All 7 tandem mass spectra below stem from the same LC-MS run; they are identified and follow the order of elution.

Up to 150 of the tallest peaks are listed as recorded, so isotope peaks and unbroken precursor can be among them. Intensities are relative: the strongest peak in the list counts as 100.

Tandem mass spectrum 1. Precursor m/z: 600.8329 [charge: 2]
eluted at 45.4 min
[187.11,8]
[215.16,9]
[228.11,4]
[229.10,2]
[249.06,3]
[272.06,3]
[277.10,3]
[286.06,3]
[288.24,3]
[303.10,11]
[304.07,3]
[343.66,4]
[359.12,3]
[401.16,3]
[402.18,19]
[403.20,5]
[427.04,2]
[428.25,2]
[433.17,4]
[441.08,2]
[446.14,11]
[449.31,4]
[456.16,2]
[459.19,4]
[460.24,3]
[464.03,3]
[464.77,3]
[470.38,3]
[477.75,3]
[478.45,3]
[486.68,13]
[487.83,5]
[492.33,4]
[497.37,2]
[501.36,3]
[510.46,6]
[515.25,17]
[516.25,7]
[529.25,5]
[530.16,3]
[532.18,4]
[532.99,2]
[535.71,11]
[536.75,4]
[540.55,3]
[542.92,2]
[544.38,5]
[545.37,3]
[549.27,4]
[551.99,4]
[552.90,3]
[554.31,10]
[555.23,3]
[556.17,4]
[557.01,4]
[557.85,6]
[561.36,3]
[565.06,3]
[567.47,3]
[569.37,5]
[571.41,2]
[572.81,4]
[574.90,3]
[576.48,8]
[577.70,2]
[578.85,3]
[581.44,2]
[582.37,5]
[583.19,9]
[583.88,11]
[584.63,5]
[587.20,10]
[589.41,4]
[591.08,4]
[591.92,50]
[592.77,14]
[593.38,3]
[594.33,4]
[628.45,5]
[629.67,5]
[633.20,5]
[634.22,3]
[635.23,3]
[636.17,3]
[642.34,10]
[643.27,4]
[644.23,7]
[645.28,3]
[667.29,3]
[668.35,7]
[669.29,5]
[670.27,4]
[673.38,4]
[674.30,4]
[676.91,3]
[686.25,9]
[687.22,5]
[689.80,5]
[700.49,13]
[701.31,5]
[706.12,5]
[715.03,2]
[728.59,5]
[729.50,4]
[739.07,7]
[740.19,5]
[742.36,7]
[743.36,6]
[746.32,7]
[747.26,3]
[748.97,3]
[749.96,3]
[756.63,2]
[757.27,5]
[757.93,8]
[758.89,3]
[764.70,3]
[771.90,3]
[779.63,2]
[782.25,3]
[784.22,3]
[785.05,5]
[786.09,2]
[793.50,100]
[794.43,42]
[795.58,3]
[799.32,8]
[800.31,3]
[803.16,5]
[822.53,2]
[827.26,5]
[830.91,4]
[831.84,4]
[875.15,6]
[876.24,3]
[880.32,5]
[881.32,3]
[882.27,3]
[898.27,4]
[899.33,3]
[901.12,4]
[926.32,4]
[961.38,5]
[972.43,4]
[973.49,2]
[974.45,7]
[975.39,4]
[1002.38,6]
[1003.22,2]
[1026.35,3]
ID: LDTENLLVQR
How sure: firm
Not ruled out: none close
Order not shown by the fragments: L1-D2, T3-E4, N5-L6, Q9-R10
Assigned peaks: 303.10 -> y2, 402.18 -> y3, 515.25 -> y4, 742.36 -> y6, 972.43 -> y8, 486.68 -> y8++, 459.19 -> b4, 686.25 -> b6, 799.32 -> b7, 441.08 -> b4-H2O, 556.17 -> b5-NH3, 591.92 -> precursor-H2O++, 403.20 -> y3 isotope, 516.25 -> y4 isotope, 687.22 -> b6 isotope, 800.31 -> b7 isotope, 973.49 -> y8 isotope

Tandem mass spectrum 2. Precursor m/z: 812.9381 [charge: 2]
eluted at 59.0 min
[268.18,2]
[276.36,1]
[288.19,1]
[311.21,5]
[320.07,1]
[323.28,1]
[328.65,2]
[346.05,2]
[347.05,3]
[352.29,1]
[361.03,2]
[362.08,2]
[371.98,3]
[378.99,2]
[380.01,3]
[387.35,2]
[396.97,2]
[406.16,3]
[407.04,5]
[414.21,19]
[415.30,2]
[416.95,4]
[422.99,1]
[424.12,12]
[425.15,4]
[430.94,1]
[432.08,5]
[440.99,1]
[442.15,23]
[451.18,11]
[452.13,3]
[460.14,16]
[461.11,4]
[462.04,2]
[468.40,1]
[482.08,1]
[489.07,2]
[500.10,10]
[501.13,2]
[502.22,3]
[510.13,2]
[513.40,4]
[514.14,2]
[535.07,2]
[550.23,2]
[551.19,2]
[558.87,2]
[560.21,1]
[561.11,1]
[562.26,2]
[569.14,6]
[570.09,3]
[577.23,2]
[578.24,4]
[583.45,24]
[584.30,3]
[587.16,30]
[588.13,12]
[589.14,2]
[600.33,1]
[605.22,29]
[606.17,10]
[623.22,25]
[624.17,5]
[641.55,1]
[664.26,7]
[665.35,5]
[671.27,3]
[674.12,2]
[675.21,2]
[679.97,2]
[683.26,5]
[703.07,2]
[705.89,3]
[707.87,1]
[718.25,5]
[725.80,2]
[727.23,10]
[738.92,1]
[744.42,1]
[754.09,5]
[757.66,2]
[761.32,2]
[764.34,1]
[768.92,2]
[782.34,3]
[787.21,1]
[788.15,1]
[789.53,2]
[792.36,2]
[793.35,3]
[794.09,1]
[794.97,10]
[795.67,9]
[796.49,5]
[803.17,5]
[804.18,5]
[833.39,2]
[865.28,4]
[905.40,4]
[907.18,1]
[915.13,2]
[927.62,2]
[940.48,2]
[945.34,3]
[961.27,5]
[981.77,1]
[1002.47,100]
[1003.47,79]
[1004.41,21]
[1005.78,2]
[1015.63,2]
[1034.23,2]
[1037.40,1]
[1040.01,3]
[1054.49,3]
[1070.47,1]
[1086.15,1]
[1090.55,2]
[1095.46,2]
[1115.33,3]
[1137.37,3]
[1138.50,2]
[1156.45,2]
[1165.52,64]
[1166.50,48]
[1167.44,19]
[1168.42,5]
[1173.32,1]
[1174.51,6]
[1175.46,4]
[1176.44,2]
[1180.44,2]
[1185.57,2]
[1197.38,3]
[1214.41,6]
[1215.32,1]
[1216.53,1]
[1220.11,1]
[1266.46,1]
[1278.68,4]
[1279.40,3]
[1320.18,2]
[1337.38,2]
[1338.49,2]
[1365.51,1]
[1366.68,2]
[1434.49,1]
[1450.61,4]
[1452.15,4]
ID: ATSSIYPLQNVYIR
How sure: firm
Not ruled out: none close
Order not shown by the fragments: A1-T2, L8-Q9, Y12-I13
Assigned peaks: 451.18 -> y3, 550.23 -> y4, 664.26 -> y5, 905.40 -> y7, 1002.47 -> y8, 1165.52 -> y9, 583.45 -> y9++, 1278.68 -> y10, 683.26 -> y11++, 727.23 -> y12++, 347.05 -> b4, 460.14 -> b5, 623.22 -> b6, 1174.51 -> b11, 1450.61 -> b13, 442.15 -> b5-H2O, 605.22 -> b6-H2O, 1156.45 -> b11-H2O, 432.08 -> a5, 452.13 -> y3 isotope, 461.11 -> b5 isotope, 606.17 -> b6-H2O isotope, 624.17 -> b6 isotope, 1003.47 -> y8 isotope, 1166.50 -> y9 isotope, 1175.46 -> b11 isotope

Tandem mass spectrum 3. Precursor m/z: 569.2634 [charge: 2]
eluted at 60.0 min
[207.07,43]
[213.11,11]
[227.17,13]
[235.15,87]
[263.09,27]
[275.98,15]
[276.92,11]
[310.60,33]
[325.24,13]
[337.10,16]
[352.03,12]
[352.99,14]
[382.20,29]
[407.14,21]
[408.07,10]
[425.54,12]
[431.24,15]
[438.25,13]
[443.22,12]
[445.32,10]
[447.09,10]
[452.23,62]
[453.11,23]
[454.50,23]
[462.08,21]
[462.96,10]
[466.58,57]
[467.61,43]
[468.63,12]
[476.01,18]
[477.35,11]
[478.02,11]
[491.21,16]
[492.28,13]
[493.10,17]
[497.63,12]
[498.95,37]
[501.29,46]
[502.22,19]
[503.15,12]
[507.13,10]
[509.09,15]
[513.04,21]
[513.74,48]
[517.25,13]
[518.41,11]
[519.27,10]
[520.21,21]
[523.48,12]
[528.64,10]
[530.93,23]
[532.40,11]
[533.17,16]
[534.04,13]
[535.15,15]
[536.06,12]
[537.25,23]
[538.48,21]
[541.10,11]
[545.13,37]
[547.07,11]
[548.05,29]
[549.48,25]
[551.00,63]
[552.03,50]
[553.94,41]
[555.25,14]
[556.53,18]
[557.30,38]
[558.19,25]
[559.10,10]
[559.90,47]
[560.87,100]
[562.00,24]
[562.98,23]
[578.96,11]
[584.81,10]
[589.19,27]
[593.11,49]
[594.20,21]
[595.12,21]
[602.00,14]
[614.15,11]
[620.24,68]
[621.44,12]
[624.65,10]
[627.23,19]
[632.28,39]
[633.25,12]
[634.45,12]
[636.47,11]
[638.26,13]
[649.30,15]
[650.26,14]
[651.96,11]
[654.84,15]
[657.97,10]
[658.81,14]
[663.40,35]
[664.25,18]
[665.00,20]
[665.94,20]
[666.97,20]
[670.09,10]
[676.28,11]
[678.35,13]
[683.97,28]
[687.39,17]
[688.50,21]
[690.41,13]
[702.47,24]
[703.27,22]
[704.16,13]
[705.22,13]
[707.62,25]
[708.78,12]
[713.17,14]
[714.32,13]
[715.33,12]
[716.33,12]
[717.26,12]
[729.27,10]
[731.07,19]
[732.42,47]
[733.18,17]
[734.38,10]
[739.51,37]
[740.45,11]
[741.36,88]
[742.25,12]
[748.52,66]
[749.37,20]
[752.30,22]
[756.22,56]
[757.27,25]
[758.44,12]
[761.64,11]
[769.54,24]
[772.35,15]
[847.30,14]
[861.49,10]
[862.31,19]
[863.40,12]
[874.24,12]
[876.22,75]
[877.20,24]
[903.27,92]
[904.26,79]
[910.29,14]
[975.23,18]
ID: AYFYWMTR
How sure: firm
Not ruled out: none close
Order not shown by the fragments: A1-Y2, T7-R8
Assigned peaks: 275.98 -> y2, 407.14 -> y3, 593.11 -> y4, 756.22 -> y5, 903.27 -> y6, 452.23 -> y6++, 235.15 -> b2, 382.20 -> b3, 545.13 -> b4, 731.07 -> b5, 862.31 -> b6, 207.07 -> a2, 559.90 -> precursor-H2O++, 594.20 -> y4 isotope, 757.27 -> y5 isotope, 863.40 -> b6 isotope

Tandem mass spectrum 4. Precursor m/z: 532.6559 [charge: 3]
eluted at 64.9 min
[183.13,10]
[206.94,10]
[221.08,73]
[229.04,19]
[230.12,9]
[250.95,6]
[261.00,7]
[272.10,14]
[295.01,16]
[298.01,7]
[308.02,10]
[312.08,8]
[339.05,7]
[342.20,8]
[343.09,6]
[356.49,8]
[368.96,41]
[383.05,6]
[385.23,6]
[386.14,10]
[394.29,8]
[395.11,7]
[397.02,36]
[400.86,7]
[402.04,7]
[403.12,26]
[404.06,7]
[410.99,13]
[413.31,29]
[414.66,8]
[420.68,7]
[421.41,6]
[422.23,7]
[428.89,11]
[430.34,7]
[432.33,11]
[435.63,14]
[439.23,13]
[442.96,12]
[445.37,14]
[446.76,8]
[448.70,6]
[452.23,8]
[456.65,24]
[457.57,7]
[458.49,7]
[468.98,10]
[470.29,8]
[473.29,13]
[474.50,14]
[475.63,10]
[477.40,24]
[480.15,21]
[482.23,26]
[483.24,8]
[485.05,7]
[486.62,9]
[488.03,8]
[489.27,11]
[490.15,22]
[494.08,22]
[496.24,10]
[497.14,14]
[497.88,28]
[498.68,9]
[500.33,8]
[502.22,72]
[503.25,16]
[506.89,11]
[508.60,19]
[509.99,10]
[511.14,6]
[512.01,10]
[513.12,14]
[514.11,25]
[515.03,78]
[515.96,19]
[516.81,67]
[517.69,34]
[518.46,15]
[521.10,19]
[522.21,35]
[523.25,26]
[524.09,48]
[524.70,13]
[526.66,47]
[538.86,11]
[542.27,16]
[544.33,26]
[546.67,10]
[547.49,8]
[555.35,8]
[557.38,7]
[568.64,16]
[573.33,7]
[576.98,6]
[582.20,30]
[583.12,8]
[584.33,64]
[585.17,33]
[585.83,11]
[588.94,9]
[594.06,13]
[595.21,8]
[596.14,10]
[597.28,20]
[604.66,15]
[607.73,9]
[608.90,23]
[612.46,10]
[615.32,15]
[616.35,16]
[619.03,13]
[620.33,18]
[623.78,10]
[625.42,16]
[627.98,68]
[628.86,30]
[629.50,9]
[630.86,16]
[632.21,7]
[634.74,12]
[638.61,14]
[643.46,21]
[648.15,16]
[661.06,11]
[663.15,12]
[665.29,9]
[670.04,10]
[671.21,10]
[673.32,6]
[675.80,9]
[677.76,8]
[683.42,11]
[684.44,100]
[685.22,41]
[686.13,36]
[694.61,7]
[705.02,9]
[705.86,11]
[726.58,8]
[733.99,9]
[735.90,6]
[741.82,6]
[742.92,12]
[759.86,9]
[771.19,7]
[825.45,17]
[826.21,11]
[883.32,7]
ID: LDLSLTKPIIVMPR
How sure: firm
Not ruled out: none close
Order not shown by the fragments: L1-D2, P8-I9, P13-R14
Assigned peaks: 272.10 -> y2, 403.12 -> y3, 502.22 -> y4, 615.32 -> y5, 825.45 -> y7, 477.40 -> y8++, 584.33 -> y10++, 627.98 -> y11++, 684.44 -> y12++, 229.04 -> b2, 342.20 -> b3, 542.27 -> b5, 643.46 -> b6, 663.15 -> b12++, 385.23 -> y3-H2O, 526.66 -> precursor-H2O+++, 404.06 -> y3 isotope, 503.25 -> y4 isotope

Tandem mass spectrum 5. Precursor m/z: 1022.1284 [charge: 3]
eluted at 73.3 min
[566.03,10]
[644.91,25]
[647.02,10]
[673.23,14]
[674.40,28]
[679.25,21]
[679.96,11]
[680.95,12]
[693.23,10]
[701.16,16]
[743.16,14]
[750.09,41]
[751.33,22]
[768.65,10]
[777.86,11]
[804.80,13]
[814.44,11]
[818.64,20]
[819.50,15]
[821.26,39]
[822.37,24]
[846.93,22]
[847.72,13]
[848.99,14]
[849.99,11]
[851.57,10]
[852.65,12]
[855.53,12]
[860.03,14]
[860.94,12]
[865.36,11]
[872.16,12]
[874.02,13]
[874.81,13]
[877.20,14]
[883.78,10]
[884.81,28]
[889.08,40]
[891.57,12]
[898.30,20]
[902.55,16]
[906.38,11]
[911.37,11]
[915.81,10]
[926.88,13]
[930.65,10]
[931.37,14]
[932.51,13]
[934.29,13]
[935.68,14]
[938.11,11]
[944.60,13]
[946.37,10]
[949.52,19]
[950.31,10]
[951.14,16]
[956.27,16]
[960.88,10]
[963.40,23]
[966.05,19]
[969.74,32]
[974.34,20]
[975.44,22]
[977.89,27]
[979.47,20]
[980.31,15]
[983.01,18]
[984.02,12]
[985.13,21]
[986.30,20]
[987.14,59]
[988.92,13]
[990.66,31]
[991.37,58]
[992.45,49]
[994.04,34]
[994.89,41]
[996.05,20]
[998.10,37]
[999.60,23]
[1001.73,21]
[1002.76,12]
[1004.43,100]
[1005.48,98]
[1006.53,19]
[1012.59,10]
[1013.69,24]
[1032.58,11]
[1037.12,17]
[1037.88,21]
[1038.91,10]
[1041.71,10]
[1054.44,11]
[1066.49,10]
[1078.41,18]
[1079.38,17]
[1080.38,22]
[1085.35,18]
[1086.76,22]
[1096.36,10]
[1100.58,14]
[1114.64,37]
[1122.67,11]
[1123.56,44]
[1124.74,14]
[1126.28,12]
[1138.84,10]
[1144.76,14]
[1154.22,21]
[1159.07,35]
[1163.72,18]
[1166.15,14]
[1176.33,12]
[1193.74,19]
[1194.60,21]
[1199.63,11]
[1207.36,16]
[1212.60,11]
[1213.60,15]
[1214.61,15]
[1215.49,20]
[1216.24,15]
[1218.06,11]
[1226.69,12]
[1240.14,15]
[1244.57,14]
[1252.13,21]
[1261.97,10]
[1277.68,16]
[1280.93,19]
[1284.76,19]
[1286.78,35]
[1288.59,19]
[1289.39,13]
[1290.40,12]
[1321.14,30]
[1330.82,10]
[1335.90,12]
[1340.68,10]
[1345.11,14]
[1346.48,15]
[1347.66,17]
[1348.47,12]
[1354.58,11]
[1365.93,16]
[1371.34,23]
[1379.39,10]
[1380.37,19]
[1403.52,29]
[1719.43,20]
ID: DGFWEPHQEASSGSGFGPLSGLAADASVC(+57.02)K
How sure: good
Not ruled out: none close
Order not shown by the fragments: D1-E5, P6-E9, A10-G17, P18-L19, G21-L22, D25-A26, S27-K30
Assigned peaks: 679.25 -> y6, 750.09 -> y7, 821.26 -> y8, 991.37 -> y10, 1078.41 -> y11, 1288.59 -> y13, 969.74 -> y21++, 1215.49 -> y25++, 1126.28 -> b9, 889.08 -> b17++, 994.04 -> b19++, 1122.67 -> b22++, 1193.74 -> b24++, 1286.78 -> b26++, 1321.14 -> b27-H2O++, 934.29 -> y9 or y20++, 822.37 -> y8 isotope, 1289.39 -> y13 isotope

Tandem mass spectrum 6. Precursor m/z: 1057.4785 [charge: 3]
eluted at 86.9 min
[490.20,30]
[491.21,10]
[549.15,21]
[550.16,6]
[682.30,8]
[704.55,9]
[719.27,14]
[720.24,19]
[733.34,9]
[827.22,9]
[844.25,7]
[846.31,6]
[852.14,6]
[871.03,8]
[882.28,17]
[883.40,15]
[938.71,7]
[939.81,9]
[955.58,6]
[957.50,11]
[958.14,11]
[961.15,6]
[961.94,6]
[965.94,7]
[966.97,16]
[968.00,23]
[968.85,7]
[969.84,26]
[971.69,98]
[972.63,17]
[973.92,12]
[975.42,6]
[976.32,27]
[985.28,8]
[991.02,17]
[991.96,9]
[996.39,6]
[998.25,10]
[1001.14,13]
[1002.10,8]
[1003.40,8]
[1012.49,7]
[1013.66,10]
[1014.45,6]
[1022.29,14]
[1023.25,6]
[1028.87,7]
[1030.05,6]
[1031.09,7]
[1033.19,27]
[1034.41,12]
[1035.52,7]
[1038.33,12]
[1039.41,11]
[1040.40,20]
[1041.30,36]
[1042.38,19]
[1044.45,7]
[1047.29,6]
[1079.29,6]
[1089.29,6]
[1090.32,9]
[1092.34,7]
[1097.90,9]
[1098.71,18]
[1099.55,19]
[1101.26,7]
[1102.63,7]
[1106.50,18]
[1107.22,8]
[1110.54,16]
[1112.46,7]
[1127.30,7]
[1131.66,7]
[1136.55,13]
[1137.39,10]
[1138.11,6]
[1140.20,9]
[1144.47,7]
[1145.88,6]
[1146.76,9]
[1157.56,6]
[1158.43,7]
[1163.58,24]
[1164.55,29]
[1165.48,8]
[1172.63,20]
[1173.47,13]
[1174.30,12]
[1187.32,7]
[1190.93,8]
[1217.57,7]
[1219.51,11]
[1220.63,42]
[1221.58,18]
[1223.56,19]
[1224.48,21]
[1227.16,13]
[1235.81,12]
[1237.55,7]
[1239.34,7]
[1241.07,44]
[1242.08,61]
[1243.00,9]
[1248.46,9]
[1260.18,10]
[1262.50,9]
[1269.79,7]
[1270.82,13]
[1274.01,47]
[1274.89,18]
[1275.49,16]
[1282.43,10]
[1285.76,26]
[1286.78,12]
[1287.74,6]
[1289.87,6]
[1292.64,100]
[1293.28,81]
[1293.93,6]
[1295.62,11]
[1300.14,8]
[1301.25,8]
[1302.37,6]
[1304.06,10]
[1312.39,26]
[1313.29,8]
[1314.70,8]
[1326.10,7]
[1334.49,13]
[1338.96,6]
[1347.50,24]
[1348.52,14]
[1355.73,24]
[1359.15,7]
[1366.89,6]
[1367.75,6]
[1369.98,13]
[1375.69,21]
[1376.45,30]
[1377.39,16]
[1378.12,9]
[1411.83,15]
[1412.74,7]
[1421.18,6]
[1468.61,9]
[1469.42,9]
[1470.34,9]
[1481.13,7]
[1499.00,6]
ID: YADAGFTTFDMADHYGPAEDLYGIFINR
How sure: firm
Not ruled out: none close
Order not shown by the fragments: Y1-A2, D3-A4, G5-F6, F9-D10, A12-E19, D20-Y22, G23-I24, F25-R28
Assigned peaks: 549.15 -> y4, 719.27 -> y6, 1110.54 -> y9, 976.32 -> y17++, 1041.30 -> y18++, 1172.63 -> y20++, 1274.01 -> y22++, 1375.69 -> y24++, 1468.61 -> y26++, 827.22 -> b8, 1220.63 -> b11, 1031.09 -> b19++, 1292.64 -> y11-H2O, 882.28 -> b16++ or y7, 550.16 -> y4 isotope, 1221.58 -> b11 isotope

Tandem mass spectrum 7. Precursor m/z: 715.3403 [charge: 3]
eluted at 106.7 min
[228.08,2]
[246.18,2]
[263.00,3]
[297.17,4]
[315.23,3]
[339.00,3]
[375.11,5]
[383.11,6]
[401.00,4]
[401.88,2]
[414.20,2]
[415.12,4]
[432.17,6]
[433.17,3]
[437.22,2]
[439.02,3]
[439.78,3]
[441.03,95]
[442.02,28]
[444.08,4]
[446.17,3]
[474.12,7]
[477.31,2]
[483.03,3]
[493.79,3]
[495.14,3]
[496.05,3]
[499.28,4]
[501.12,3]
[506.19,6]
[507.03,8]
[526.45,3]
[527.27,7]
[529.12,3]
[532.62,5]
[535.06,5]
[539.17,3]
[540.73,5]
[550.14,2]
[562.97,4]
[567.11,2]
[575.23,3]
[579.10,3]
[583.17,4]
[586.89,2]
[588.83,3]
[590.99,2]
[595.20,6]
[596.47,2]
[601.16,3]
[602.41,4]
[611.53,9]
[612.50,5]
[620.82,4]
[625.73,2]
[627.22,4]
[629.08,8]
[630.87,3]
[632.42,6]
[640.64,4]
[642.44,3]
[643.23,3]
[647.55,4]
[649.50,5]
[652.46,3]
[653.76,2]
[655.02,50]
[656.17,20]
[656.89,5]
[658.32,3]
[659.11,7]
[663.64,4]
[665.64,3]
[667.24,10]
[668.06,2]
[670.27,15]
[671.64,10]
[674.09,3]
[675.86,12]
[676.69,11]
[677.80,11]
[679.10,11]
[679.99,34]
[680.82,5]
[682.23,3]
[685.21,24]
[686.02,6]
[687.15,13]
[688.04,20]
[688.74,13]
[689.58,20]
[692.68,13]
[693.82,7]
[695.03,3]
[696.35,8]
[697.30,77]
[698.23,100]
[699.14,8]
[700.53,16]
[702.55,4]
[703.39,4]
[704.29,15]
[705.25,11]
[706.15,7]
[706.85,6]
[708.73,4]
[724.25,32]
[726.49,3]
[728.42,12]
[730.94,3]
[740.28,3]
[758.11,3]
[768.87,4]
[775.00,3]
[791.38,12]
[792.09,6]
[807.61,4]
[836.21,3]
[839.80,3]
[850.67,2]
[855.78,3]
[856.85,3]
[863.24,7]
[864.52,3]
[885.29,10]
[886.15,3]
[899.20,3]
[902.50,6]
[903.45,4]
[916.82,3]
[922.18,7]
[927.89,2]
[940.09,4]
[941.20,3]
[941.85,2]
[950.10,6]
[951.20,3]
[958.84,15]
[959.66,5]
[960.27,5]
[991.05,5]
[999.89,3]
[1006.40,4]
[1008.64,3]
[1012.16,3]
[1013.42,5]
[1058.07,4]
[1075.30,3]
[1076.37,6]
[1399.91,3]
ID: NLSSVAEAMTAFMDLMGEVK
How sure: good
Not ruled out: none close
Order not shown by the fragments: N1-L2, S4-A8, M9-M13, D14-M16, G17-E18, V19-K20
Assigned peaks: 246.18 -> y2, 432.17 -> y4, 791.38 -> y7, 687.15 -> y12++, 958.84 -> y18++, 315.23 -> b3, 677.80 -> b13++ or y12-H2O++, 885.29 -> b17++ or b9-H2O

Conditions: Digestion was done with trypsin. Which fragmentation method? CID. Fragment tolerance: 0.5 m/z.